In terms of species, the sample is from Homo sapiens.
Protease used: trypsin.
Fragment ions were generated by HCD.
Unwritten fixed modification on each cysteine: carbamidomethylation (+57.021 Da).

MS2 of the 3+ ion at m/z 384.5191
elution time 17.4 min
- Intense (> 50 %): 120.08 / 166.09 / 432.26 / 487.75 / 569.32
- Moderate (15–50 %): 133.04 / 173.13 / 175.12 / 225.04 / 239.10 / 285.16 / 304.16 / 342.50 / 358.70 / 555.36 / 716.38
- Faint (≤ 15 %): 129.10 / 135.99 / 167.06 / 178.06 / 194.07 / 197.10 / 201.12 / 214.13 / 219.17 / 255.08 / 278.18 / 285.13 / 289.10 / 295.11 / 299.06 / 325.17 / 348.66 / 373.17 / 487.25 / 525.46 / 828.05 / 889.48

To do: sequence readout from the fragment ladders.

The precursor's neutral mass is 1150.535 Da, given m/z 384.5191 and charge 3+.

y series, reading in from the C-terminus, initial value water plus a proton (19.018):
y1 175.12: +156.10 = R
y2 304.16: +129.04 = E
y3 432.26: +128.10 = K
y4 569.32: +137.06 = H
y5 716.38: +147.06 = F
Delta (MH+ - last y): 435.16 = a gap of unknown composition

The steps fix [gap 435.16]FHKER, where a mass stands for residues that they leave open.

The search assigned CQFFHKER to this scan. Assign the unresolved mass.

435.16: C[+57.0215]QF, 435.158 by calculation
Its calculated mass is 1150.534 Da, and the precursor gives 1150.535.

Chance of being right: 0.99
Matched peaks: 175.12 -> y_1; 304.16 -> y_2; 432.26 -> y_3; 569.32 -> y_4; 285.16 -> y_4^2; 716.38 -> y_5; 358.70 -> y_5^2; 289.10 -> b_2; 487.25 -> y_7-H2O^2; 487.75 -> y_7-NH3^2; 133.04 -> a_1; 285.13 -> int. FH; 120.08 -> F immonium